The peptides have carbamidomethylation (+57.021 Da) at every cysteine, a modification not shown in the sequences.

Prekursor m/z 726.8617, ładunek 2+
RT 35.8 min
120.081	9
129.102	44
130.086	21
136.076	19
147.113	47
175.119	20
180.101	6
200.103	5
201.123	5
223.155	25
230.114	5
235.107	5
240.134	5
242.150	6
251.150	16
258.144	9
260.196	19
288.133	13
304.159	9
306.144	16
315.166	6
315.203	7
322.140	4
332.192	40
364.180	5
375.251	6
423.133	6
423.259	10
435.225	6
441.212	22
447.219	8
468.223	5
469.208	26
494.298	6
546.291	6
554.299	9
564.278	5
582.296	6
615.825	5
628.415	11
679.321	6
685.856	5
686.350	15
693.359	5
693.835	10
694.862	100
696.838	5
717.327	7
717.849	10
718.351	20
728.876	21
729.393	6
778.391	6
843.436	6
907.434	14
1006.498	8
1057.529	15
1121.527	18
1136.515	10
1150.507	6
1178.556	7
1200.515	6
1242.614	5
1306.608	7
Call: RFVM(+15.99)EVEVDGQK, 0.99
Modified residues: oxidation on M4 | Chemical formula: C62H101N17O21S | Mass error: +0.7 ppm | Matched intensity: 51% | Precursor neutral mass: 1451.709 Da | Residues whose order the peaks leave open: R1-E5
Fragment matches: y1 = 147.113, y3 = 332.192, y4 = 447.219, y5 = 546.291, b5 = 679.321, b6 = 778.391, b7 = 907.434, b8 = 1006.498, b9 = 1121.527, b10 = 1178.556, b11 = 1306.608, y1-H2O = 129.102, y1-NH3 = 130.086, y2-NH3 = 258.144, y3-NH3 = 315.166, b7-CH4SO = 843.436, b9-CH4SO = 1057.529, b11-CH4SO = 1242.614, a3 = 375.251, p-CH4SO(2+) = 694.862, p-H2O(2+) = 717.849, p-NH3(2+) = 718.351, F immonium = 120.081

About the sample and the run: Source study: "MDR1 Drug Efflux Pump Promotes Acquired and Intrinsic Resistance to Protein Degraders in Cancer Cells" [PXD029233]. The sample originates from Homo sapiens. Cleaved with trypsin. The technique used to fragment the peptides was HCD.